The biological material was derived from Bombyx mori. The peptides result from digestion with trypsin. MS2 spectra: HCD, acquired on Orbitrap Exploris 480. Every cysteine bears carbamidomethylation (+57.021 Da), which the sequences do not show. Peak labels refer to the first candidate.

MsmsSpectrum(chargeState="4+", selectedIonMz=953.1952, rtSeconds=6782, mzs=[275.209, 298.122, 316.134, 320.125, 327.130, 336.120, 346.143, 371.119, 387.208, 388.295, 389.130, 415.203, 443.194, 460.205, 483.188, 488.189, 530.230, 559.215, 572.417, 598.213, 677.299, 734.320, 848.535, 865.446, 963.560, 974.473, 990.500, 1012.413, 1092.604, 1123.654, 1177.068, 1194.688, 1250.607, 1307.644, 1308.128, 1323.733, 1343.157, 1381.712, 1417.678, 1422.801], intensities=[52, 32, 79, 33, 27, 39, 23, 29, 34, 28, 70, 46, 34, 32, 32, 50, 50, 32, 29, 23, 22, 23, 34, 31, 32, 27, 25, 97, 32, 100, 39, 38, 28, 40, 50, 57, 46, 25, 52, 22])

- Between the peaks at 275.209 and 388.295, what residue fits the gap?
  Peak-to-peak difference 113.086; matches leucine or isoleucine (L/I), residue mass 113.084.

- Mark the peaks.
  275.209: y2 | 298.122: b3-18 | 316.134: b3 | 320.125: internal DFG | 336.120: internal GYD | 346.143: internal MVD | 387.208: a4 | 388.295: y3 | 415.203: b4 | 483.188: internal DFGY | 530.230: b5 | 572.417: y5 | 677.299: b6 | 734.320: b7 | 848.535: y7 | 963.560: y8 | 974.473: y16(2+) | 1012.413: b9 | 1092.604: y9 | 1177.068: y19(2+) | 1250.607: y20(2+) | 1343.157: y22(2+) | 1381.712: y12

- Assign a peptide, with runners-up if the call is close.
  SPMVDFGYDIANFYEIHHEYGTMEDFEALLKK [high]

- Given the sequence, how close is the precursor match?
  Calculation gives m/z 953.1930, hence an error of +2.3 ppm.